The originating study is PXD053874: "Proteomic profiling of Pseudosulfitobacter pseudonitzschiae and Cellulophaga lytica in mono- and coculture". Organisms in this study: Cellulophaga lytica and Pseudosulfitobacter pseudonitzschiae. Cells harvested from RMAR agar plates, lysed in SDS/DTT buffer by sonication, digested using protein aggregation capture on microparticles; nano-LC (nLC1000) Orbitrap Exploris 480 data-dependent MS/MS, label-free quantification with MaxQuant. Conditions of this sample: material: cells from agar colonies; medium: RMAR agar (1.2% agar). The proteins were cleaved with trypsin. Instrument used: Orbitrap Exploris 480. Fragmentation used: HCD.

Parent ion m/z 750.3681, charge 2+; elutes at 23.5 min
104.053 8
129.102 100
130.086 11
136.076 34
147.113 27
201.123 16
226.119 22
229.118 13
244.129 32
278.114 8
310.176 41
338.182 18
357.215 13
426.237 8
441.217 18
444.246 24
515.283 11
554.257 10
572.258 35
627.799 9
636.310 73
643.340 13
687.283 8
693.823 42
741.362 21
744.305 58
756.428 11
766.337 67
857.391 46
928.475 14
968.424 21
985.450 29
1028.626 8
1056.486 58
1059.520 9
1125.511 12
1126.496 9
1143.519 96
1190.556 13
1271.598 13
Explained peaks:
m/z 147.11: y1 +K
m/z 310.18: y2 +Y
m/z 441.22: y3 +M
m/z 572.26: y4 +M
m/z 687.28: y5 +D
m/z 744.31: y6 +G
m/z 857.39: y7 +L
m/z 985.45: y8 +Q
m/z 1056.49: y9 +A
m/z 1143.52: y10 +S
m/z 636.31: y11++ +K
m/z 693.82: y12++ +D
m/z 229.12: b2 +ID
m/z 357.22: b3 +K
m/z 444.25: b4 +S
m/z 515.28: b5 +A
m/z 643.34: b6 +Q
m/z 756.43: b7 +L
m/z 928.48: b9 +GD
m/z 1059.52: b10 +M
m/z 1190.56: b11 +M
m/z 129.10: y1-H2O
m/z 130.09: y1-NH3
m/z 968.42: y8-NH3
m/z 1125.51: y10-H2O
m/z 1126.50: y10-NH3
m/z 627.80: y11-NH3++
m/z 426.24: b4-H2O
m/z 201.12: a2
m/z 741.36: parent-H2O++
m/z 244.13: internal-DK
m/z 104.05: immonium M
m/z 136.08: immonium Y
Peptide call: IDKSAQLGDMMYK 99%
PTMs: none
Error: +3.8 ppm
Bond coverage: 12 of 12
Protein match: TonB-dependent receptor plug (Celly_2491, F0RI27)
Cleavage: one end was not made by the enzyme